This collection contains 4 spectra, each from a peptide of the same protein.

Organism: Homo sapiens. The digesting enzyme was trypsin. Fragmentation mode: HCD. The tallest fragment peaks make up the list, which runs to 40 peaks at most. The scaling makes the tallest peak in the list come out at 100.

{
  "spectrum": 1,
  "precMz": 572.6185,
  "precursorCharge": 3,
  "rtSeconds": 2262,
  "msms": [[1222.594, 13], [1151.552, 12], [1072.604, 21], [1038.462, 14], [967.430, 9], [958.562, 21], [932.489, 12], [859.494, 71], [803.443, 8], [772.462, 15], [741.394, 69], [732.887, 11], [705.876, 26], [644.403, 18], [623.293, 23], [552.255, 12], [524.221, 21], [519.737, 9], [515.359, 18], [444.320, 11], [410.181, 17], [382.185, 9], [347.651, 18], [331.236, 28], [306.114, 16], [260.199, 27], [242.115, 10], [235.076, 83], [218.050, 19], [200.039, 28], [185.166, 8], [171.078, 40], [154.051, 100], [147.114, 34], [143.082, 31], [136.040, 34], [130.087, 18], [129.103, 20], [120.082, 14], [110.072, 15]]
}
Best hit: SM[+15.9949]AGSGHNVSQEALAIK
Posterior probability: 99%
Peak assignments: 110.072 [imm(H)] | 129.103 [y1-H2O] | 130.087 [y1-NH3] | 147.114 [y1] | 171.078 [b2-CH4SO] | 235.076 [b2] | 242.115 [b3-CH4SO] | 260.199 [y2] | 306.114 [b3] | 331.236 [y3] | 444.320 [y4] | 515.359 [y5] | 644.403 [y6] | 705.876 [y14²⁺] | 732.887 [y15-NH3²⁺] | 741.394 [y15²⁺] | 772.462 [y7] | 859.494 [y8] | 958.562 [y9] | 1072.604 [y10]

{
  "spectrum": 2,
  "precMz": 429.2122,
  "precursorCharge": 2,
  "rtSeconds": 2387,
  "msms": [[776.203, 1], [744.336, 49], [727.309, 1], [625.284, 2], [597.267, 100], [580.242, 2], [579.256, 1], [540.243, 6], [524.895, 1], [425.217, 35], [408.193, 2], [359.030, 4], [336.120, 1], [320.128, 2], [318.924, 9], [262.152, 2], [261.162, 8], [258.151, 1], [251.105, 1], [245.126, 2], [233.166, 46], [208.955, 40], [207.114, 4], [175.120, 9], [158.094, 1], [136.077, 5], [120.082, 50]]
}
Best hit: LFGN[+0.9840]YSR
Posterior probability: 99%
Peak assignments: 120.082 [imm(F)] | 136.077 [imm(Y)] | 158.094 [y1-NH3] | 175.120 [y1] | 233.166 [a2] | 245.126 [y2-NH3] | 251.105 [int(YS)] | 261.162 [b2] | 262.152 [y2] | 320.128 [int(FGN[+0.9840])] | 336.120 [int(GN[+0.9840]Y)] | 408.193 [y3-NH3] | 425.217 [y3] | 540.243 [y4] | 580.242 [y5-NH3] | 597.267 [y5] | 727.309 [y6-NH3] | 744.336 [y6]

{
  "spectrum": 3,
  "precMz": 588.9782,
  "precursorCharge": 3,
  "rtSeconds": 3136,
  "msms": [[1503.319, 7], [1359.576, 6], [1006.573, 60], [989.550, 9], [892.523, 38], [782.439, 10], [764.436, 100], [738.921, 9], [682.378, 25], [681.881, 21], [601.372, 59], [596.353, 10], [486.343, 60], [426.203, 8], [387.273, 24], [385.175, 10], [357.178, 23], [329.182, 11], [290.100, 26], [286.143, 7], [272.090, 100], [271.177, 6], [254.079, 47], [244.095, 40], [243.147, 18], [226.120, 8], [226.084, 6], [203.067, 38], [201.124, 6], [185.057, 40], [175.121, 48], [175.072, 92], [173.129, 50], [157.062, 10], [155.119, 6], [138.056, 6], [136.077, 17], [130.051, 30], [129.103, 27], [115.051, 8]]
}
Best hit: N[+0.9840]SSLGDAINKYDVVIR
Posterior probability: 99%
Peak assignments: 136.077 [imm(Y)] | 173.129 [int(SL-CO)] | 175.072 [a2] | 175.121 [y1] | 185.057 [b2-H2O] | 201.124 [int(SL)] | 203.067 [b2] | 243.147 [int(NK)] | 244.095 [int(GDA)] | 271.177 [y2-NH3] | 272.090 [b3-H2O] | 286.143 [int(LGD)] | 290.100 [b3] | 357.178 [int(LGDA)] | 385.175 [b4-H2O] | 387.273 [y3] | 486.343 [y4] | 601.372 [y5] | 681.881 [y12²⁺] | 682.378 [y12²⁺ 13C] | 764.436 [y6] | 892.523 [y7] | 989.550 [y8-NH3] | 1006.573 [y8]

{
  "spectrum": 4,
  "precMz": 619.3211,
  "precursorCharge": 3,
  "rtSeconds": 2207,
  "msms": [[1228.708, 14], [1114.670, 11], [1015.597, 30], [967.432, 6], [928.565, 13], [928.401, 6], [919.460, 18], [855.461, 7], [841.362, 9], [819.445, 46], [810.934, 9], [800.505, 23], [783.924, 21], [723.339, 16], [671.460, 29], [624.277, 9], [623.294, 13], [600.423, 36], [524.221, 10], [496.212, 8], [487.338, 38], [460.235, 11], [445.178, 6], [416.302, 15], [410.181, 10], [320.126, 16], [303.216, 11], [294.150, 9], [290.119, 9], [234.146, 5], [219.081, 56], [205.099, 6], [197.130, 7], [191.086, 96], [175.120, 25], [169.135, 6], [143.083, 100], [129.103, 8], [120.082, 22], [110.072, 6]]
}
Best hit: SMAGSGHNVSQEALAIKR
Posterior probability: 99%
Peak assignments: 110.072 [imm(H)] | 175.120 [y1] | 191.086 [a2] | 219.081 [b2] | 290.119 [b3] | 303.216 [y2] | 416.302 [y3] | 487.338 [y4] | 600.423 [y5] | 671.460 [y6] | 783.924 [y15²⁺] | 800.505 [y7] | 810.934 [y16-NH3²⁺] | 819.445 [y16²⁺] | 841.362 [b9] | 928.401 [b10] | 928.565 [y8] | 1015.597 [y9] | 1114.670 [y10] | 1228.708 [y11]

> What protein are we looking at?
CMP-N-acetylneuraminate-beta-galactosamide-alpha-2,3-sialyltransferase 4 (ST3GAL4, Q11206).

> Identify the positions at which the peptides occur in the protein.
LFGNYSR (58-64), NSSLGDAINKYDVVIR (131-146), SMAGSGHNVSQEALAIK (303-319), SMAGSGHNVSQEALAIKR (303-320).

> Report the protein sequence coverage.
41 of its 333 residues (12%).